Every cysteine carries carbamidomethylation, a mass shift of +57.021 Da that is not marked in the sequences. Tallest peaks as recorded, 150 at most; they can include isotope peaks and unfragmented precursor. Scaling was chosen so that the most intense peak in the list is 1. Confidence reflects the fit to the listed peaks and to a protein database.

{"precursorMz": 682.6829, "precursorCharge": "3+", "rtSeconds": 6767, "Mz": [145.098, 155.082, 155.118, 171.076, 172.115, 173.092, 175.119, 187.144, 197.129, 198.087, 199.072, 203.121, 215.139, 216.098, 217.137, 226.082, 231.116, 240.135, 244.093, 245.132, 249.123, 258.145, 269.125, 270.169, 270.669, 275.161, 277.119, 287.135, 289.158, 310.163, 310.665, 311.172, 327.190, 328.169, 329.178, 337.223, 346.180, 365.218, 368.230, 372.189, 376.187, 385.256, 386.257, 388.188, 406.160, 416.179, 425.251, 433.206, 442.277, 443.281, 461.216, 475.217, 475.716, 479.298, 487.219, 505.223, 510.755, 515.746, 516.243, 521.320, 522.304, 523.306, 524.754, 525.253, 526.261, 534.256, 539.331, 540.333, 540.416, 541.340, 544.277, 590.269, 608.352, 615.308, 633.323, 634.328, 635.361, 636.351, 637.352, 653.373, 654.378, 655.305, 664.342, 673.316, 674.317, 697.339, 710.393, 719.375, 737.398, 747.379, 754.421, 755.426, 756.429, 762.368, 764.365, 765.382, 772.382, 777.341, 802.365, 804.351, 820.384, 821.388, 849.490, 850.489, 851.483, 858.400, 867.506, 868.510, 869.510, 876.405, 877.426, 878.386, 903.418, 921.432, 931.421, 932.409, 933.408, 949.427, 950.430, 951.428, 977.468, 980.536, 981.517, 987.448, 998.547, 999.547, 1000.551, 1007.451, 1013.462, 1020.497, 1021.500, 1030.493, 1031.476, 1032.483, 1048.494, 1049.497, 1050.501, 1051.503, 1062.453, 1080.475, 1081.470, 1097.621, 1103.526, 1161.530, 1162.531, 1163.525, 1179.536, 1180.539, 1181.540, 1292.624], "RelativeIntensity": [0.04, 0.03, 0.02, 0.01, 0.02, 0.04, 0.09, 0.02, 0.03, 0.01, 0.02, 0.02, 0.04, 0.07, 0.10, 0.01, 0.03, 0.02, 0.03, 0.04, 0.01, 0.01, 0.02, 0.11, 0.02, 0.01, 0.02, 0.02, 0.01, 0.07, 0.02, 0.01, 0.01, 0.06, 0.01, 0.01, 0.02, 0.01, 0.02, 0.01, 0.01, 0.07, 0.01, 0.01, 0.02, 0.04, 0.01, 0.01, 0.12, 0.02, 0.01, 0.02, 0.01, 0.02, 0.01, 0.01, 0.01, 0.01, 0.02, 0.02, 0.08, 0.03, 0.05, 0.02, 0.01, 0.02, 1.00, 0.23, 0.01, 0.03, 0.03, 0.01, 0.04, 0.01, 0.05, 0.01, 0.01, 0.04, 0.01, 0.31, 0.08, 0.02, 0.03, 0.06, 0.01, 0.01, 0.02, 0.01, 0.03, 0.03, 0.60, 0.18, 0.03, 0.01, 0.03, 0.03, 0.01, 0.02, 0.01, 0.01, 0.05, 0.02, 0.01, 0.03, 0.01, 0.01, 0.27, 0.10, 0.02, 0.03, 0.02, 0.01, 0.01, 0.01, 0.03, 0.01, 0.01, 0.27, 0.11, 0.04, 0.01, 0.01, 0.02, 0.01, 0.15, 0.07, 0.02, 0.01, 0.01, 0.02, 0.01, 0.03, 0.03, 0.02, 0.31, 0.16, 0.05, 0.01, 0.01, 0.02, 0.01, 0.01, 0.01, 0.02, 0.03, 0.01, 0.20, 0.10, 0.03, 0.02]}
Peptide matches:
- ATNEKEFEVMITNPGPLR [99%]
PTMs: none
Molecular formula: C89H144N24O29S
Precursor error: +0.8 ppm
Intensity explained: 88%
Bond coverage: 15 of 17
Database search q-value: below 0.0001
Organism: Leishmania tarentolae
Residues whose order the peaks leave open: A1-T2, P16-L17
Labelled peaks: 145.10 a2, 155.08 b2-H2O, 173.09 b2, 175.12 y1, 187.14 internal IT-CO, 197.13 internal IT-H2O, 198.09 internal TN-H2O, 203.12 internal VM-CO, 215.14 internal IT, 216.10 internal TN, 217.14 internal MI-CO, 226.08 internal NE-H2O, 231.12 internal VM, 240.14 internal EK-H2O, 244.09 internal NE, 245.13 internal MI, 249.12 internal EF-CO, 258.15 internal EK, 269.13 b3-H2O, 270.17 y5²⁺, 270.67 y5²⁺ 13C, 277.12 internal EF, 287.14 b3, 327.19 y6²⁺, 328.17 internal MIT-H2O, 346.18 internal MIT, 365.22 internal PGPL, 368.23 y3-NH3, 372.19 internal NEK, 376.19 internal FEV, 385.26 y3, 386.26 y3 13C, 406.16 internal EFE, 416.18 b4, 425.25 y4-NH3, 442.28 y4, 443.28 y4 13C, 475.22 b8²⁺, 475.72 b8²⁺ 13C, 515.75 b9-H2O²⁺, 516.24 b9-NH3²⁺, 522.30 y5-NH3, 523.31 y5-NH3 13C, 524.75 b9²⁺, 525.25 b9²⁺ 13C, 534.26 internal EKEF, 539.33 y5, 540.33 y5 13C, 541.34 y5 13C2, 544.28 b5, 590.27 b10²⁺, 636.35 y6-NH3, 637.35 y6-NH3 13C, 653.37 y6, 654.38 y6 13C, 655.31 b6-H2O, 673.32 b6, 674.32 b6 13C, 697.34 b12²⁺, 737.40 y7-NH3, 754.42 y7, 755.43 y7 13C, 756.43 y7 13C2, 820.38 b7, 821.39 b7 13C, 849.49 y8-H2O, 867.51 y8, 868.51 y8 13C, 869.51 y8 13C2, 921.43 a8, 931.42 b8-H2O, 932.41 b8-NH3, 933.41 b8-NH3 13C, 949.43 b8, 950.43 b8 13C, 951.43 b8 13C2, 980.54 y9-H2O, 981.52 y9-NH3, 998.55 y9, 999.55 y9 13C, 1000.55 y9 13C2, 1020.50 a9, 1021.50 a9 13C, 1030.49 b9-H2O, 1031.48 b9-NH3, 1032.48 b9-NH3 13C, 1048.49 b9, 1049.50 b9 13C, 1050.50 b9 13C2, 1051.50 b9 13C3, 1097.62 y10, 1161.53 b10-H2O, 1162.53 b10-H2O 13C, 1163.53 b10-H2O 13C2, 1179.54 b10, 1180.54 b10 13C, 1181.54 b10 13C2, 1292.62 b11

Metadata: Organisms in this study: Leishmania tarentolae and Trypanosoma cruzi cruzi. Digest: trypsin. The peptides were measured on Q Exactive.